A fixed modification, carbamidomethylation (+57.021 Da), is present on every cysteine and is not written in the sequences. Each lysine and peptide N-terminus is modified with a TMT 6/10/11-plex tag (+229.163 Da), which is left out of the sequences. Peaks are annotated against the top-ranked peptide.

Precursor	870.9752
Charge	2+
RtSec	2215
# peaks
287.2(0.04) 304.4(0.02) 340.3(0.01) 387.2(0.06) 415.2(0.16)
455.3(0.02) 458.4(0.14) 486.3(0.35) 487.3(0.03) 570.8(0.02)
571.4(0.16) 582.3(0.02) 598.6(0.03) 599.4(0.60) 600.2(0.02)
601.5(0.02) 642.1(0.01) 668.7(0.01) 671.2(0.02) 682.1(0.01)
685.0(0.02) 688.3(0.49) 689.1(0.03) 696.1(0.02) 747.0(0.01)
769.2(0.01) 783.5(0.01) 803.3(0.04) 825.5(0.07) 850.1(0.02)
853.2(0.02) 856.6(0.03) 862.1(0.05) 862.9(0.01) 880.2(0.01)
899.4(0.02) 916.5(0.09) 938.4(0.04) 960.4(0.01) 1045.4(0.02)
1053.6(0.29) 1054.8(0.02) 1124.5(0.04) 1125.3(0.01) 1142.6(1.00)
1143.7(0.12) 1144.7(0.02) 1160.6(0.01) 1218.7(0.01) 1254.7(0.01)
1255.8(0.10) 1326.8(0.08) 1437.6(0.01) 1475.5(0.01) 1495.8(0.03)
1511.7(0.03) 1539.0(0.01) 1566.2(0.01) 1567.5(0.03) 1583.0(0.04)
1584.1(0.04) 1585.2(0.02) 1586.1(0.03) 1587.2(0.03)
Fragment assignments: 487.3 = y4, 688.3 = y6, 803.3 = y7, 916.5 = y8, 1045.4 = y9, 1142.6 = y10, 1255.8 = y11, 1326.8 = y12, 287.2 = b1, 415.2 = b2, 486.3 = b3, 599.4 = b4, 825.5 = b6, 1053.6 = b8, 1254.7 = b10, 1495.8 = b12, 1124.5 = y10-H2O, 387.2 = a2, 458.4 = a3, 571.4 = a4, 862.1 = precursor-H2O 2+, 600.2 = b4 13C, 1054.8 = b8 13C, 1143.7 = y10 13C
Putative peptide: GQAIPELDSNLQAR [very strong, 99%]
Modifications: only the fixed ones | Chemical formula: C71[13C]4H126N21[15N]O25 | Calculated monoisotopic mass: 1739.9369 Da | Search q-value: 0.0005 | Observed mass: 1739.936 Da | Stretches of unproven order: S9-N10, L11-Q12, A13-R14

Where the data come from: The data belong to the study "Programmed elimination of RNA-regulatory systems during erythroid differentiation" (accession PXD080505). Organisms in this study: Homo sapiens and Mus musculus. Recorded for this sample: material: sorted blood reticulocytes; method: TMT multiplexed, SPS-MS3 with FAIMS; fraction: BPRP fraction 11. Protease for the digest: trypsin. Tandem mass spectra were obtained by CID. Fragment tolerance: 0.5 m/z.